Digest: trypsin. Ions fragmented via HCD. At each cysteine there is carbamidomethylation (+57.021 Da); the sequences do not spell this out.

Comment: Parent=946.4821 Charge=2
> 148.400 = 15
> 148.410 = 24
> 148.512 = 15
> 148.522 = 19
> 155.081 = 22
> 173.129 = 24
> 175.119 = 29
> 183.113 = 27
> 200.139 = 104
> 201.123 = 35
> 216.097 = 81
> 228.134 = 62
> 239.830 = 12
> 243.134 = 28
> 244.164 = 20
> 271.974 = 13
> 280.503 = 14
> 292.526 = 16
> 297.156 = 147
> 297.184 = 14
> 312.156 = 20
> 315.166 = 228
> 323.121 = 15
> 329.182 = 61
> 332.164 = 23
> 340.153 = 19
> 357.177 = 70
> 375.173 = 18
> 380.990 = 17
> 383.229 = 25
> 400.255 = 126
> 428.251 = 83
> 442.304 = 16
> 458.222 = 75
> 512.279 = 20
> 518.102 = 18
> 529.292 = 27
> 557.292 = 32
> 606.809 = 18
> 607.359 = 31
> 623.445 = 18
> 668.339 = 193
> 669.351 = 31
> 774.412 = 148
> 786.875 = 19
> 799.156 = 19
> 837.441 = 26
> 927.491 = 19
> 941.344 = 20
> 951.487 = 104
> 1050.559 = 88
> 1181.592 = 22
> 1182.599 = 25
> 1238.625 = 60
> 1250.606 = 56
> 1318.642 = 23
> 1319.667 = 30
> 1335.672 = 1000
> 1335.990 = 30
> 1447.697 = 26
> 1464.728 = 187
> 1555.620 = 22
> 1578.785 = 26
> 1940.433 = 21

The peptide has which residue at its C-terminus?
R, arginine.

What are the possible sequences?
VTNIEPGMVNTEFSVVR
Estimated confidence: firm, 99%

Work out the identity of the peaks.
155.081: int. PG
173.129: a2
175.119: y1
183.113: b2-H2O
200.139: int. NI-CO
201.123: b2
216.097: int. TN
228.134: int. NI
243.134: int. IE
297.156: b3-H2O
315.166: b3
329.182: int. TNI
357.177: int. NIE
400.255: a4
428.251: b4
458.222: int. TNIE
557.292: b5
607.359: y5
668.339: y12^2+
837.441: y7
951.487: y8
1050.559: y9
1181.592: y10
1182.599: y10 M+1
1238.625: y11
1318.642: y12-NH3
1335.672: y12
1447.697: y13-NH3
1464.728: y13

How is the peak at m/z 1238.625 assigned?
The peak at m/z 1238.625 is y11: the last 11 residues (GMVNTEFSVVR), charge 1+.

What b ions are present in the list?
b2, b3, b4 and b5.

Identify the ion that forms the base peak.
What appears at m/z 1335.672 is y12, namely the last 12 residues (PGMVNTEFSVVR), charge 1+.

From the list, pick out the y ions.
y1, y5, y7, y8, y9, y10, y11, y12 and y13.